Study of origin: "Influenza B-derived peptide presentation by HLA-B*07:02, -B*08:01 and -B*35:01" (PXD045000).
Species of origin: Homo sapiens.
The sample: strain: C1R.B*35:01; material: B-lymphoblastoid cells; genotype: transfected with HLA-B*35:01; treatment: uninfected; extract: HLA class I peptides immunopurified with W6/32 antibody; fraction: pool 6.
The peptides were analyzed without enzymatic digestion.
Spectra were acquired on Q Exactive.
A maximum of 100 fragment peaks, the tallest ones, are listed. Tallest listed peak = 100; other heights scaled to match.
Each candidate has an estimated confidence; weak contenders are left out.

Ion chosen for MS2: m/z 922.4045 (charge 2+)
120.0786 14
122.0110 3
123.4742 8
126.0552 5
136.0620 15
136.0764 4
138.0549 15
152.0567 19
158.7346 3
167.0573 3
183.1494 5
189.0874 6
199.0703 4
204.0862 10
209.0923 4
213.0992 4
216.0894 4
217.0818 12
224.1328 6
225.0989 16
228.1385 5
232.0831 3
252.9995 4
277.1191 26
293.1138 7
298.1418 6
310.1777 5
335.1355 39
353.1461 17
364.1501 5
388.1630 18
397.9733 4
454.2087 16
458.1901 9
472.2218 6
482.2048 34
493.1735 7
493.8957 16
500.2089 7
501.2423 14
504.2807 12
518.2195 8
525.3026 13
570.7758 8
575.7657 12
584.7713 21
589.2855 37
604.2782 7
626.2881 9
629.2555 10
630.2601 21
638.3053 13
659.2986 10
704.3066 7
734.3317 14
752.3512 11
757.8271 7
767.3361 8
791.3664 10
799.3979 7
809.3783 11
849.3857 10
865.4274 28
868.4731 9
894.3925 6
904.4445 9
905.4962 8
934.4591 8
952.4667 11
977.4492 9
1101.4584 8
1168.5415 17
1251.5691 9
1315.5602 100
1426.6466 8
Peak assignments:
225.0989: b2 +SH
388.1630: b3 +Y
501.2423: b4 +I
638.3053: b5 +H
752.3512: b6 +N
865.4274: b7 +L
952.4667: b8 +S
1168.5415: b10 +SE
584.7713: b10^2+
1315.5602: b11 +M(ox)
277.1191: y2-H2O
364.1501: y3-H2O
734.3317: b6-H2O
934.4591: b8-H2O
575.7657: b10-H2O^2+
120.0786: imm(F)
136.0764: imm(Y)
Rank 1: SHYIHNLSSEM(ox)FSEF (99%)
Molecular formula: C82H114N20O27S
Precursor mass error: +3.3 ppm
Bond coverage: 9 of 14
Protein match: Prolactin (PRL, P01236)
Observed mass: 1842.794 Da
Residues whose order the peaks leave open: S1-H2, S9-E10, F12-F15